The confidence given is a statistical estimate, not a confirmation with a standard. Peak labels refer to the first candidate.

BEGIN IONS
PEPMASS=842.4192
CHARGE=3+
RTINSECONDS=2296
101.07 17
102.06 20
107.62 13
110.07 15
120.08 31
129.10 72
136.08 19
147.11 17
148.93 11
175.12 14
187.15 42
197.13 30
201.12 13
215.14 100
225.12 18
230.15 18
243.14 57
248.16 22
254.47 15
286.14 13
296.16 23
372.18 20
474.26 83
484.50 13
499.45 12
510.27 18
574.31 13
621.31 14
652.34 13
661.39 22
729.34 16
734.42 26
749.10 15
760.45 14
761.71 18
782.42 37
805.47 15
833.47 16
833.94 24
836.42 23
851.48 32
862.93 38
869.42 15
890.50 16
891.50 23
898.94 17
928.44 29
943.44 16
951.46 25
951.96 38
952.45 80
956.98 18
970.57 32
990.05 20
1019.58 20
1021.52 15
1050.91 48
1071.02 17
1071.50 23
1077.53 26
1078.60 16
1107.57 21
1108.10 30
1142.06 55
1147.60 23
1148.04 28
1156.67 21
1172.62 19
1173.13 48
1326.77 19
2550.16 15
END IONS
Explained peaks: y1 = 147.11; y6 = 661.39; y7 = 760.45; y8 = 891.50; y9²⁺ = 510.27; y11 = 1147.60; y11²⁺ = 574.31; y16²⁺ = 898.94; y19²⁺ = 1077.53; y20²⁺ = 1142.06; y20³⁺ = 761.71; b2 = 243.14; b3 = 372.18; b6 = 729.34; y1-H2O = 129.10; b2-H2O = 225.12; a1 = 102.06; a2 = 215.14; precursor-H2O³⁺ = 836.42; imm Q = 101.07; imm F = 120.08
Leading candidate: EIELEDKFENMGAQMVKEVASK
Conf.: 0.90
Mods: none
Calculated mass: 2524.2189 Da
Cleavages seen: 9 of 21
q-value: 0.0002
Source protein: Chaperonin GroEL (groL, A0A4V0YRB5)
Residues: 59-80
Order not shown by the fragments: E1-I2, L4-D6, K7-M11, G12-A13, K17-S21

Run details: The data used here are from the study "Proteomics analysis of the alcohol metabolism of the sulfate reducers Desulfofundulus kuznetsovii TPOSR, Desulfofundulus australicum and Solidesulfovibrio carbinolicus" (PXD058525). The proteins underwent trypsin digestion. Spectra were recorded on Orbitrap Exploris 480 using HCD fragmentation.